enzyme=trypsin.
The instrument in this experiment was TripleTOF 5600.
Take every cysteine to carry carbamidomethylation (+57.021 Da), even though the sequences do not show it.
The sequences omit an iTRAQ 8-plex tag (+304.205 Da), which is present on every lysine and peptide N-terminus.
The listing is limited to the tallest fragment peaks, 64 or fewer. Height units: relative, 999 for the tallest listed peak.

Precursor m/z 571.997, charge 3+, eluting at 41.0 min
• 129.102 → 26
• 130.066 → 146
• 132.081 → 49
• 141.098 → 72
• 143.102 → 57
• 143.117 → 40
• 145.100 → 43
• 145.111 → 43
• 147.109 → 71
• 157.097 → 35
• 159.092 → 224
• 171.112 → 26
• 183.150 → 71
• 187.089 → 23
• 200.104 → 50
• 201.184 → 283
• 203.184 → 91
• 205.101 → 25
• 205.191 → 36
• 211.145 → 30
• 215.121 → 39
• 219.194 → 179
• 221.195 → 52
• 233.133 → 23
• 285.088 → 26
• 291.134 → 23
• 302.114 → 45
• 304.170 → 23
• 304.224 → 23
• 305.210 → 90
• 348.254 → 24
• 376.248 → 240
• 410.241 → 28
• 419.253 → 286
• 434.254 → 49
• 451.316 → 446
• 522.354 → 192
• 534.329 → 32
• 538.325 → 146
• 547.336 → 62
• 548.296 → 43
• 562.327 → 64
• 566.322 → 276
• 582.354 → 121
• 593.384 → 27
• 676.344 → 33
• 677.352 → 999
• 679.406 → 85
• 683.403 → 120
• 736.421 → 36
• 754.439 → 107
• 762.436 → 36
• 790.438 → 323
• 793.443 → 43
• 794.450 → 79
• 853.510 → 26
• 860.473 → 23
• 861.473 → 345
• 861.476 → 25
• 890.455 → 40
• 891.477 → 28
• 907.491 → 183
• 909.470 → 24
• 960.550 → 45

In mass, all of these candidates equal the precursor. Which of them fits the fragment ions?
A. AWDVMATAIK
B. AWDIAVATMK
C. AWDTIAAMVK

The answer is AWDIAVATMK, option B. Looking at matched b and y ions, we get 4 for A, 11 for B and 5 for C.

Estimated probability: 0.99
What each peak is: 143.117: int. AV-CO, 159.092: immonium W, 171.112: int. AV, 302.114: int. WD, 305.210: intact tag, 348.254: a1, 376.248: b1, 451.316: y1, 534.329: a2, 562.327: b2, 566.322: parent-NH3+++, 582.354: y2, 677.352: b3, 683.403: y3, 754.439: y4, 790.438: b4, 853.510: y5, 861.476: b5, 960.550: b6